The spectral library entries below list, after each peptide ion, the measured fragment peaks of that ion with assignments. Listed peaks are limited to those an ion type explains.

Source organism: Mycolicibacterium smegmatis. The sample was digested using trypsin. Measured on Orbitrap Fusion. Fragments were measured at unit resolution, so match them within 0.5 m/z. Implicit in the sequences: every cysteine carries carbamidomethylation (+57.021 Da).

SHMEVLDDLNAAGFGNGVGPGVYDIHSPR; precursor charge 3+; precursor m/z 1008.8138
x:157.20 | int:0.193 | id:y1-H2O
x:175.10 | int:0.316 | id:y1
x:225.12 | int:1.000 | id:b2
x:272.20 | int:0.342 | id:y2
x:356.17 | int:0.484 | id:b3
x:359.19 | int:0.519 | id:y3
x:457.17 | int:0.172 | id:a4
x:485.22 | int:0.639 | id:b4
x:486.22 | int:0.222 | id:b4 iso1
x:496.25 | int:0.437 | id:y4
x:577.99 | int:0.212 | id:b10^2
x:584.30 | int:0.463 | id:b5
x:599.49 | int:0.599 | id:y11^2
x:609.34 | int:0.365 | id:y5
x:613.36 | int:0.397 | id:b11^2
x:697.39 | int:0.212 | id:b6
x:724.44 | int:0.192 | id:y6
x:865.15 | int:0.163 | id:y17^2 or b17^2
x:887.53 | int:0.502 | id:y7
x:888.41 | int:0.344 | id:y7 iso1
x:936.01 | int:0.195 | id:y19^2
x:1043.62 | int:0.170 | id:y9
x:1140.65 | int:0.376 | id:y10
x:1141.57 | int:0.221 | id:y10 iso1
x:1197.65 | int:0.750 | id:y11
x:1198.76 | int:0.552 | id:y11 iso1
x:1225.54 | int:0.191 | id:b11
x:1296.57 | int:0.217 | id:b12
Match confidence: 99%

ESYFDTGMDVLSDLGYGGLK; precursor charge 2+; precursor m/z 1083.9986
x:120.20 | int:0.143 | id:immonium F
x:136.11 | int:1.000 | id:immonium Y
x:147.09 | int:0.145 | id:y1
x:217.14 | int:0.286 | id:b2
x:317.17 | int:0.111 | id:y3
x:362.16 | int:0.300 | id:b3-H2O
x:374.25 | int:0.416 | id:y4
x:380.24 | int:0.315 | id:b3
x:499.26 | int:0.147 | id:a4
x:509.18 | int:0.131 | id:b4-H2O
x:537.35 | int:0.147 | id:y5
x:594.30 | int:0.561 | id:y6
x:595.24 | int:0.170 | id:y6 iso1
x:707.35 | int:0.431 | id:y7
x:708.39 | int:0.169 | id:y7 iso1
x:782.24 | int:0.167 | id:b7-H2O
x:800.39 | int:0.139 | id:b7
x:822.45 | int:0.265 | id:y8
x:823.51 | int:0.128 | id:y8 iso1
x:909.45 | int:0.725 | id:y9
x:910.40 | int:0.301 | id:y9 iso1
x:1022.53 | int:0.516 | id:y10
x:1023.55 | int:0.284 | id:y10 iso1
x:1121.54 | int:0.402 | id:y11
x:1122.63 | int:0.194 | id:y11 iso1
x:1236.71 | int:0.309 | id:y12
x:1237.70 | int:0.138 | id:y12 iso1
x:1367.73 | int:0.131 | id:y13
x:1368.62 | int:0.135 | id:y13 iso1
x:1424.67 | int:0.210 | id:y14
Match confidence: 99%

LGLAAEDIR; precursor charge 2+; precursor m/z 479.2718
x:143.19 | int:0.164 | id:a2
x:157.12 | int:0.312 | id:y1-H2O
x:171.09 | int:0.476 | id:b2
x:175.16 | int:0.980 | id:y1
x:270.28 | int:0.206 | id:y2-H2O
x:271.26 | int:0.250 | id:y2-NH3
x:284.20 | int:0.473 | id:b3
x:288.25 | int:0.715 | id:y2
x:532.47 | int:0.630 | id:y4
x:603.32 | int:0.405 | id:y5
x:674.42 | int:1.000 | id:y6
x:844.55 | int:0.775 | id:y8
Match confidence: 99%